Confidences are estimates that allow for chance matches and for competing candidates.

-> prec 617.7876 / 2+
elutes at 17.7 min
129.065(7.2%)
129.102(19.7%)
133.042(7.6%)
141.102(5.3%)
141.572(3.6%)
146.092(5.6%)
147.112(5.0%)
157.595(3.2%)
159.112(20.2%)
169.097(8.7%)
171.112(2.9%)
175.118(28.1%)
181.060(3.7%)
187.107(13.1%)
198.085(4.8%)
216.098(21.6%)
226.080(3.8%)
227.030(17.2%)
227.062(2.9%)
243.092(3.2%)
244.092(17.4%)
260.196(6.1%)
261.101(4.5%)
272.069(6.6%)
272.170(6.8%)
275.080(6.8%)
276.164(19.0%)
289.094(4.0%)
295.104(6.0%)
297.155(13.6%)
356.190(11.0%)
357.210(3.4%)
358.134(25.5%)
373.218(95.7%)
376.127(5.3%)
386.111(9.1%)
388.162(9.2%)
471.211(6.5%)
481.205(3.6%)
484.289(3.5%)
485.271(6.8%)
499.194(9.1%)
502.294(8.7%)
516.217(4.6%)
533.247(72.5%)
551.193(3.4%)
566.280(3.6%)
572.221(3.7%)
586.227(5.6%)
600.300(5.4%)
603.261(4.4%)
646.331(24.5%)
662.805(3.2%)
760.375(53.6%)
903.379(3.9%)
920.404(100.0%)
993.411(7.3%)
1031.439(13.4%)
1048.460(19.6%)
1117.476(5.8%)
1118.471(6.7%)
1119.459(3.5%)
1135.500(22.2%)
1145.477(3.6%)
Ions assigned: 175.118 = y1, 276.164 = y2, 373.218 = y3, 533.247 = y4, 646.331 = y5, 760.375 = y6, 920.404 = y7, 1048.460 = y8, 1135.500 = y9, 187.107 = b2, 356.190 = y3-17, 516.217 = y4-17, 903.379 = y7-17, 1031.439 = y8-17, 1117.476 = y9-18, 1118.471 = y9-17, 169.097 = b2-18, 297.155 = b3-18, 159.112 = a2, 198.085 = int SQ-18, 216.098 = int SQ, 261.101 = int QC(+57.02)-28, 275.080 = int C(+57.02)N, 289.094 = int QC(+57.02), 376.127 = int SQC(+57.02), 388.162 = int C(+57.02)NL, 133.042 = imm. C(cam)
Proposed peptides: {"VSQC(+57.02)NLC(+57.02)PTR": 0.99}
Elemental formula: C48H83N17O17S2
Calculated mass: 1233.5594 Da
Intensity explained: 71%
Cleavages seen: 9 of 9
Protein: SPATS2-like protein (SPATS2L, Q9NUQ6)
Protein's organism: Homo sapiens
Order not fixed by the main ion series: none

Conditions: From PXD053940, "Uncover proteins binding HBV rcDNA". Taxon: Homo sapiens. Sample conditions: strain: HepG2-NTCP-K7; material: cell extract; time: 5 min; extract: streptavidin bead pull-down, urea elution. Proteins were proteolysed with trypsin. For these measurements the instrument was Orbitrap Exploris 480 and fragmentation was done by HCD.